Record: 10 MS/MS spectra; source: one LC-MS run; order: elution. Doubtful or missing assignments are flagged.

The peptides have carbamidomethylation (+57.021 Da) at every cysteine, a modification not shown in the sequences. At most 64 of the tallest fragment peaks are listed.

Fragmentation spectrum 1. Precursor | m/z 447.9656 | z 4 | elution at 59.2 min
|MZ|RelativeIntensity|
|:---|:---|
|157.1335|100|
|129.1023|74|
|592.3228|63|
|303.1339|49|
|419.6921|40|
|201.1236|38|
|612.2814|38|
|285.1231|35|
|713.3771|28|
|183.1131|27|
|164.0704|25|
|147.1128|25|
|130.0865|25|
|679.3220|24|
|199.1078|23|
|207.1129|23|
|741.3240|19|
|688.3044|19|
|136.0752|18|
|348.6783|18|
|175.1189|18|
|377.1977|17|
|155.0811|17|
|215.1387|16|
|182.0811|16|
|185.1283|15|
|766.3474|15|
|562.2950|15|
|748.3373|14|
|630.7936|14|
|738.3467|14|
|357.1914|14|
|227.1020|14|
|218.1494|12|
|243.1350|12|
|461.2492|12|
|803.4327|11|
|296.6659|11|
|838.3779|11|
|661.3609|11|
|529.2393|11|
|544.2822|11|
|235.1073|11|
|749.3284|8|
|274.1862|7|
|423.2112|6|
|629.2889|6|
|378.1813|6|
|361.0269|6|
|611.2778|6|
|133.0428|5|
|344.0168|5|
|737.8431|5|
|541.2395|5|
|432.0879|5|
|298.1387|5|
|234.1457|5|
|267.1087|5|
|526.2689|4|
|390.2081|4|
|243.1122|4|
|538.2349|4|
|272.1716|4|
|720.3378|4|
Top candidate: AIEVDERHPEAYCAK picked at isotope +1 [firm, 99%]
Monoisotopic mass: 1786.8308 Da; Cleavages seen: 11 of 14; Order not shown by the fragments: A1-I2, E6-H8
Peak assignments: y1-18 (129.10), y1-17 (130.09), Imm-C(cam) (133.04), Imm-Y (136.08), y1 (147.11), a2 (157.13), b2 (185.13), y2-17 (201.12), y2 (218.15), int PEA (298.14), y3 (378.18), y7^2 (419.69), int ERH (423.21), int DERH (538.23), y4 (541.24), y5 (612.28), y10^2 (630.79), y11^2 (688.30), y12^2 (737.84), y12^2 13C (738.35), y6 (741.32), y7 (838.38)

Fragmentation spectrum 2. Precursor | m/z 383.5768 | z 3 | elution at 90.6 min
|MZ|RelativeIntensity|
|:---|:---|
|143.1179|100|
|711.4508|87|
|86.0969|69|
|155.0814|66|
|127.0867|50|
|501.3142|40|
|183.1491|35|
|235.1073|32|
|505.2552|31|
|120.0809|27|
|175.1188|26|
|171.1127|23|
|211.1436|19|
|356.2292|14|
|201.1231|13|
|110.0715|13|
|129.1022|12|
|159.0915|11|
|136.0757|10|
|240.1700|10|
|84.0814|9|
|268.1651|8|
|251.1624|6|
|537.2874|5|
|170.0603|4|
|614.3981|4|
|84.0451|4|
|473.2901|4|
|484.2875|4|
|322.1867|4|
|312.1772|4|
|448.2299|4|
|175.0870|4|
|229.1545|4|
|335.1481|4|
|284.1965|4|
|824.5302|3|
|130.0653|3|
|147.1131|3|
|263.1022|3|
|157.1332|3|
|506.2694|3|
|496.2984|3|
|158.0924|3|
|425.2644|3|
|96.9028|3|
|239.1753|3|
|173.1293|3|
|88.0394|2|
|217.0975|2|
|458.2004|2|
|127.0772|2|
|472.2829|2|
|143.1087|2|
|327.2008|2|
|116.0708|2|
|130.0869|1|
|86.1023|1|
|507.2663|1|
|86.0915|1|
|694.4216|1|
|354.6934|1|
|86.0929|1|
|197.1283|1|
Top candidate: AVGPIPLPTKR [firm, 99%]
Monoisotopic mass: 1147.7077 Da; Cleavages seen: 6 of 10; Order not shown by the fragments: A1-V2, G3-P4, P8-K10
Peak assignments: Imm-K-17 (84.08), Imm-L/I (86.10), int GP-28 (127.09), a2 (143.12), int GP (155.08), y1-17 (158.09), b2 (171.11), y1 (175.12), int PI-28 (183.15), int PI (211.14), y4^2 (251.16), int GPI (268.17), int PTK (327.20), y6^2 (356.23), y4-17 (484.29), y4 (501.31), y5 (614.40), y6-17 (694.42), y6 (711.45), y7 (824.53)

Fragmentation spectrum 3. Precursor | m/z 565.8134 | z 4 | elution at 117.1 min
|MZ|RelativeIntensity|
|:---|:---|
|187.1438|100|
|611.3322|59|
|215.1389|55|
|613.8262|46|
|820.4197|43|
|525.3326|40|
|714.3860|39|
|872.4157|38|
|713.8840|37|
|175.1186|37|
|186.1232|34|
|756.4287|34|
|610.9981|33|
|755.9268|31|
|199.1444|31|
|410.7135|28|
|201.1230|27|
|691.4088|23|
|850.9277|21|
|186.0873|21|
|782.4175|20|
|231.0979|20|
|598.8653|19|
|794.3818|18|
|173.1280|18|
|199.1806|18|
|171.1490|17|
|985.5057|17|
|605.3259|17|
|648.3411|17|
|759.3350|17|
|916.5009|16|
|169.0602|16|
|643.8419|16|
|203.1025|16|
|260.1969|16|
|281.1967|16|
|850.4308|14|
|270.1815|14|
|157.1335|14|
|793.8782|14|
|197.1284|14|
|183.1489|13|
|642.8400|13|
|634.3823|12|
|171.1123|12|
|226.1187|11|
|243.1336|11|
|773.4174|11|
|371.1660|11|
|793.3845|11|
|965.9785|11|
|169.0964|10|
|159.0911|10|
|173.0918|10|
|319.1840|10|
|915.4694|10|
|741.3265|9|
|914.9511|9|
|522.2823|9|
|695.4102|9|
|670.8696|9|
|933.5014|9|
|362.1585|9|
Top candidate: GKLEPGLHSIPEEIDREIAR picked at isotope +1 [tentative, 50%]
Peak assignments: b2-17 (169.10), y1 (175.12), b2 (186.12), b3-18 (281.20), y13^3 (522.28), y10-18^2 (605.33), y16^3 (611.33), y11^2 (670.87), b7 (695.41), y12^2 (714.39), y16^2 (916.50)

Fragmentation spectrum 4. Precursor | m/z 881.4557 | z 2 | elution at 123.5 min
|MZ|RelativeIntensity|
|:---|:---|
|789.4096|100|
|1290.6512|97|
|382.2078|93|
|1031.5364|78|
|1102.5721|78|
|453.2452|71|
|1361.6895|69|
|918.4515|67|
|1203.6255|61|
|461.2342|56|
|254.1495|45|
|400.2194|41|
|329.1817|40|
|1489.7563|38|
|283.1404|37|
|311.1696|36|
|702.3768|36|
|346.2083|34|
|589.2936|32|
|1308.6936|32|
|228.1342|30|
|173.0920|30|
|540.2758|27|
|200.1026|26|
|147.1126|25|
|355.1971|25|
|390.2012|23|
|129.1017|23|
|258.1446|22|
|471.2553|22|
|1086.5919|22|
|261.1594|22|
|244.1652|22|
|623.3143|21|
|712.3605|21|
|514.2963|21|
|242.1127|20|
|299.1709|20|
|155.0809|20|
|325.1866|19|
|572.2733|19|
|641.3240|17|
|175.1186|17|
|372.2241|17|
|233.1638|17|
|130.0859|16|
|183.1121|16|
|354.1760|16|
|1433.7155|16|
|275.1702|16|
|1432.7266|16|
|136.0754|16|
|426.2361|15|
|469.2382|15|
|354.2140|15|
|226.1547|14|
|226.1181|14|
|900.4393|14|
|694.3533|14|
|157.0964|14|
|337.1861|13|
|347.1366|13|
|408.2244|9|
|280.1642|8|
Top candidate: ATVGAASTALESLQDAQK picked at isotope +1 [firm, 99%]
Monoisotopic mass: 1759.8952 Da; Cleavages seen: 16 of 17; Order not shown by the fragments: A1-T2
Peak assignments: y1-18 (129.10), y1-17 (130.09), y1 (147.11), b2-18 (155.08), int VG (157.10), b2 (173.09), int AQ (200.10), int VGA (228.13), a3 (244.17), b3-18 (254.15), y2-17 (258.14), y2 (275.17), int VGAA (299.17), b4-18 (311.17), b4 (329.18), y3 (346.21), a5 (372.22), b5-18 (382.21), b5 (400.22), b6-18 (453.25), y4 (461.23), b6 (471.26), b7-18 (540.28), y5 (589.29), b8-18 (641.32), y6 (702.38), b9-18 (712.36), y7 (789.41), y8-18 (900.44), y8 (918.45), y9 (1031.54), y10 (1102.57), y11 (1203.63), y12 (1290.65), y13 (1361.69), y14 (1432.73), y15 (1489.76)

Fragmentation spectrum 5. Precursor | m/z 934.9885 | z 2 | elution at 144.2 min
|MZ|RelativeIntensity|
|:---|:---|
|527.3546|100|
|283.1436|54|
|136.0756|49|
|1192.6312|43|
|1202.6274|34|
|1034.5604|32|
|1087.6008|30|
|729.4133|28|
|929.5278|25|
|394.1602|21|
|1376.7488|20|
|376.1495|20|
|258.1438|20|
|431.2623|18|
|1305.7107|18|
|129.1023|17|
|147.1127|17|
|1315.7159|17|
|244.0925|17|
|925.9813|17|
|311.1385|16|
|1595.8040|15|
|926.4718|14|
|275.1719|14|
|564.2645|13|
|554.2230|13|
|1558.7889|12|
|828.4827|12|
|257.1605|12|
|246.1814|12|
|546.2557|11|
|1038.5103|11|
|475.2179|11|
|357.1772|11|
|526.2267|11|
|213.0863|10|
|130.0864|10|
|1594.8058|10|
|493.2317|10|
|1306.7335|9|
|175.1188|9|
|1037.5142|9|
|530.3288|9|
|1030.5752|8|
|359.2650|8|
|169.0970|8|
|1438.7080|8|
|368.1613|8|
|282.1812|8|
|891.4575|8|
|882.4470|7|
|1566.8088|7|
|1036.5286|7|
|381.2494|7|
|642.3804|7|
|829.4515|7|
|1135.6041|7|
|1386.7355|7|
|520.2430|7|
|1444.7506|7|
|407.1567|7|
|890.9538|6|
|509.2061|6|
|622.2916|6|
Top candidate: unidentified

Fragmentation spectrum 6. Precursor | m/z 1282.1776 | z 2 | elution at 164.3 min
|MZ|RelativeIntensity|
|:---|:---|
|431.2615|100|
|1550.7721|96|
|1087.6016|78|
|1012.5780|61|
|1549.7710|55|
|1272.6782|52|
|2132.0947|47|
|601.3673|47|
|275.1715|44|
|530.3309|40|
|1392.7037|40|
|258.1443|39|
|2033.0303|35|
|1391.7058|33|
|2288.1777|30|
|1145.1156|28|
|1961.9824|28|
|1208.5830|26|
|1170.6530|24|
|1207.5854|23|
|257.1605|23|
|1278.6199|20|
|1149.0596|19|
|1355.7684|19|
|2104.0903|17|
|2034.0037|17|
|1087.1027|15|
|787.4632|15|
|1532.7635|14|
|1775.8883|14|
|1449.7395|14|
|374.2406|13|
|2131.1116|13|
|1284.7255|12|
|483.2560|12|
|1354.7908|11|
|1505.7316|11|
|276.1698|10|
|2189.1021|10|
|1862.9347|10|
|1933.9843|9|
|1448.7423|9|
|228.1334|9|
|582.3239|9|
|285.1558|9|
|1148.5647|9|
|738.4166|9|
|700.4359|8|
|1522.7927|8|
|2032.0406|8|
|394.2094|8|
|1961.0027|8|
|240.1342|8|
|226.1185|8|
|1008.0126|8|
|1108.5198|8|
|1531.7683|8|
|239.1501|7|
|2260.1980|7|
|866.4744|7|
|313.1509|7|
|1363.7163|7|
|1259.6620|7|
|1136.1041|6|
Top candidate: CLNGLKETYLALGTPGSSVAVGVQK picked at isotope +1 [fair, 80%]
Peak assignments: int LN (228.13), y2-18 (257.16), y2-17 (258.14), y2 (275.17), int LNG (285.16), int GTPG (313.15), y3 (374.24), y4 (431.26), y5 (530.33), y6 (601.37), y7 (700.44), y8 (787.46), b20-18^2 (1008.01), b23-17^2 (1136.10), y23^2 (1145.12), precursor-18^2 (1272.68), b17 (1775.89), b18 (1862.93), b19 (1961.98), b20 (2033.03), a21 (2104.09), b21 (2132.09), b22 (2189.10), a23 (2260.20), b23 (2288.18)

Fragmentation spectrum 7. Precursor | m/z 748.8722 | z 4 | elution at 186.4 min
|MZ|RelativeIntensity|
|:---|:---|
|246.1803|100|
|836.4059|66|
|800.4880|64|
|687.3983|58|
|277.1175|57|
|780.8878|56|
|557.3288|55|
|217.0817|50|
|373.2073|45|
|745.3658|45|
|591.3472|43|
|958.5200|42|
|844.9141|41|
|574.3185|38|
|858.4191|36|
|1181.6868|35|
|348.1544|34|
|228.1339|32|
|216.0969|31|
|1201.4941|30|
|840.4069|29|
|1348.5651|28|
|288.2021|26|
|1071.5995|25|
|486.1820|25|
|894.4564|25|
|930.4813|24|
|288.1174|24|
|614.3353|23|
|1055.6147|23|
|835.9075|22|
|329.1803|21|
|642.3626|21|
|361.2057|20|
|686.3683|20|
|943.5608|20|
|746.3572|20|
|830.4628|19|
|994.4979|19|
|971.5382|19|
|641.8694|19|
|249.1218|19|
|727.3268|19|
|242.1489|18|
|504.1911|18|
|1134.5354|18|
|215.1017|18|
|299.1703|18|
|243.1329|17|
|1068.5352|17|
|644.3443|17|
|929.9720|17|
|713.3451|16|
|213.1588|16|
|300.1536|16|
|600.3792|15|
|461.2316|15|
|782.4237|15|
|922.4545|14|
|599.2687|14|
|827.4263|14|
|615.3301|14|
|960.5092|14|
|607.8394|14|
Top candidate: SESGE[+14.0157]IAGIFEAVQASDTDLGSKEPVDVK [fair, 80%] or SE[+14.0157]SGEIAGIFEAVQASDTDLGSKEPVDVK [speculative, 5%]
Localization is not certain.
Peak assignments (top candidate): int VD (215.10), b2 (217.08), int VQ (228.13), int IAG (242.15), y2 (246.18), int FE-28 (249.12), int FE (277.12), int SGE[+14.0157] (288.12), int AVQ (299.17), int EAV (300.15), int FEA (348.15), y3 (361.21), b5-18 (486.18), b5 (504.19), y5 (557.33), b6-18 (599.27), y12^2 (644.34), y6 (686.37), b8-18 (727.33), y14^2 (745.37), y15^2 (780.89), y16-18^2 (835.91), y16-17^2 (836.41), b9-18 (840.41), y16^2 (844.91), b9 (858.42), y17^2 (894.46), y18^2 (929.97), y18^2 13C (930.48), y9 (958.52), y19^2 (994.50), y10 (1071.60), b11 (1134.54)

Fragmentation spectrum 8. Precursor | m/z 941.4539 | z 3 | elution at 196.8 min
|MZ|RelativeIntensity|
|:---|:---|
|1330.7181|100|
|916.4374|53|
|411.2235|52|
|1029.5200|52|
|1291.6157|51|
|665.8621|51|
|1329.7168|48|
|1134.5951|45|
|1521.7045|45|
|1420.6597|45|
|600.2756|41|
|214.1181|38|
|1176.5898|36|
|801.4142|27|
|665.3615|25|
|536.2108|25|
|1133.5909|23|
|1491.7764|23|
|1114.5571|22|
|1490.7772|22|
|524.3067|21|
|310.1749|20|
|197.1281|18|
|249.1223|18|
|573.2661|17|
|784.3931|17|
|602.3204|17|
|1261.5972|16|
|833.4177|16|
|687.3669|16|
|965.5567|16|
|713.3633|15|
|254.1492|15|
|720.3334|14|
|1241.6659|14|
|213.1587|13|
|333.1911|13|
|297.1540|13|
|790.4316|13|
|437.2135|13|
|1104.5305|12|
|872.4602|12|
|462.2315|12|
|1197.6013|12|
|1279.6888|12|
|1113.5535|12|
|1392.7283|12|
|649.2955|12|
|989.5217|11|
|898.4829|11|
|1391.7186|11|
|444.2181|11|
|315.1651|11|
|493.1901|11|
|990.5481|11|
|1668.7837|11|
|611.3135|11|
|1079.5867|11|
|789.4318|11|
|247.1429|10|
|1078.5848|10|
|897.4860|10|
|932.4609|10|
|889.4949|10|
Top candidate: EVIADSIETVCNGQSLDGVLAIGGCDK picked at isotope +2 [tentative, 55%] or EVIADSIETVCN[+0.9840]GQSLDGVLAIGGCDK picked at isotope +1 [speculative, 5%]
Deamidation and a 13C precursor both add about 1 Da.
Peak assignments (top candidate): y5 (536.21), y6 (649.30), y7 (720.33), y8 (833.42), y11 (1104.53)

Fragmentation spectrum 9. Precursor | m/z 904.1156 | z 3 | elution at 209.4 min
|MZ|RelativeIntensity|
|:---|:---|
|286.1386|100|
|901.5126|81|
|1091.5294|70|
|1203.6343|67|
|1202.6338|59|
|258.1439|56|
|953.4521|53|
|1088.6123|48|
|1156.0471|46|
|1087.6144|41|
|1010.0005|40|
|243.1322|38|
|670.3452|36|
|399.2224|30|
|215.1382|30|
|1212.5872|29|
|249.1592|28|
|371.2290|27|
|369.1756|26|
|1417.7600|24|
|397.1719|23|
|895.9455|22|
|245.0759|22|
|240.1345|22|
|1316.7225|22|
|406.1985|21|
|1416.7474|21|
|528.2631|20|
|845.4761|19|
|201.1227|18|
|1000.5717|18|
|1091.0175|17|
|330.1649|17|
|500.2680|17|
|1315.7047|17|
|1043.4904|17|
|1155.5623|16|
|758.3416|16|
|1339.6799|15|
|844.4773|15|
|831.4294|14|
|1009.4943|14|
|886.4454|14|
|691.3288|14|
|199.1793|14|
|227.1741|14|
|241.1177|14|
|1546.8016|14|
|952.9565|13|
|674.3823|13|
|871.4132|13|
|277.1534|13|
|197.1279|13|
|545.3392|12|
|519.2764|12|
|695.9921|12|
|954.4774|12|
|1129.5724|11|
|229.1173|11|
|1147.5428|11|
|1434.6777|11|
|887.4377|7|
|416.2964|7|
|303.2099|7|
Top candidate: N[+0.9840]GILEYIDEDETIDSVGGLEELKR picked at isotope +2 [good, 90%]
Monoisotopic mass: 2707.3076 Da; Cleavages seen: 16 of 23; Order not shown by the fragments: N1-I3, D8-E11, G18-L19, K23-R24
Peak assignments: a3 (258.14), b3 (286.14), y2 (303.21), int TID (330.16), a4 (371.23), b4 (399.22), int LEY (406.20), y3 (416.30), a5 (500.27), int ILEY (519.28), b5 (528.26), y4 (545.34), y5 (674.38), b6 (691.33), y7 (844.48), y7 13C (845.48), y16-18^2 (886.45), y8 (901.51), y17^2 (952.96), y17^2 13C (953.45), y9 (1000.57), y18^2 (1009.49), y18^2 13C (1010.00), y10 (1087.61), y10 13C (1088.61), y19^2 (1091.02), y20^2 (1155.56), y11 (1202.63), y11 13C (1203.63), y12 (1315.70), y13 (1416.75), y13 13C (1417.76)

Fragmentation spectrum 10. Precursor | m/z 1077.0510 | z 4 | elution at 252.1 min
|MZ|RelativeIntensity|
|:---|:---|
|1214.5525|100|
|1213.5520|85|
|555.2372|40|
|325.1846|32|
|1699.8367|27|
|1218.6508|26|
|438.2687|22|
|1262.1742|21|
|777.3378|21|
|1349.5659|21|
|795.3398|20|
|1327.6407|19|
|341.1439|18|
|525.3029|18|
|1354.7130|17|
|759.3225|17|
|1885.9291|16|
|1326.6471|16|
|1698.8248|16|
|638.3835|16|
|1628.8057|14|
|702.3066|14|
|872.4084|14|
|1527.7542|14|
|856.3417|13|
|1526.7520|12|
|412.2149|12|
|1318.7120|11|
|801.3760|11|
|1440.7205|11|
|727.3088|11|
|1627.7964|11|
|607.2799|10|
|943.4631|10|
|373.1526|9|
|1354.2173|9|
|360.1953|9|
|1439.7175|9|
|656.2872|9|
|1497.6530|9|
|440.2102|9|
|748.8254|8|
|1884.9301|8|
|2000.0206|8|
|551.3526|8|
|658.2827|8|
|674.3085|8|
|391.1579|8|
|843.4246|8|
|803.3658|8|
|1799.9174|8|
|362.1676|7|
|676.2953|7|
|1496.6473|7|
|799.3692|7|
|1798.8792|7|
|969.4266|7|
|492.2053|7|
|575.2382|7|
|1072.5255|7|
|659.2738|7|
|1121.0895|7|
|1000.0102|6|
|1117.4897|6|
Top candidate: QDFTTTTPDQVDYVAVSPVQIISVATSLIPFLEHDDANR picked at isotope +2 [fair, 80%] or QDFTTTTPDQVDYVAVSPVQ[+0.9840]IISVATSLIPFLEHDDANR picked at isotope +1 [speculative, 5%]
Deamidation and a 13C precursor both add about 1 Da.
Peak assignments (top candidate): int PVQ (325.18), int PDQ (341.14), y3 (360.20), b3-18 (373.15), b3 (391.16), int SPVQ (412.21), int PVQI (438.27), int PDQV (440.21), b4 (492.21), int PVQII (551.35), int PDQVD (555.24), b5-18 (575.24), y10^2 (607.28), int PVQIIS (638.38), b6-18 (676.30), y6 (727.31), b7-18 (777.34), b7 (795.34), y7 (856.34), y8 (969.43), y10 (1213.55), y10 13C (1214.55), y11 (1326.65), y11 13C (1327.64), b12 (1349.57), y12 (1439.72), y12 13C (1440.72), y13 (1526.75), y13 13C (1527.75), y14 (1627.80), y14 13C (1628.81), y15 (1698.82), y15 13C (1699.84), y17 (1884.93), y17 13C (1885.93)

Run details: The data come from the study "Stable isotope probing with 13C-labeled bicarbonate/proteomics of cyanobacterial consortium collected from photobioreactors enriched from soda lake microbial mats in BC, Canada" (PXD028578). Sample conditions: organism: cyanobacterial consortium (Candidatus Phormidium alkaliphilum with heterotrophic bacteria); material: cell pellet; treatment: 13C-bicarbonate (2% 13C); setting: stirred photobioreactor, 16:8 h light:dark. For digestion, trypsin was used. Instrument = Q Exactive; fragmentation = HCD.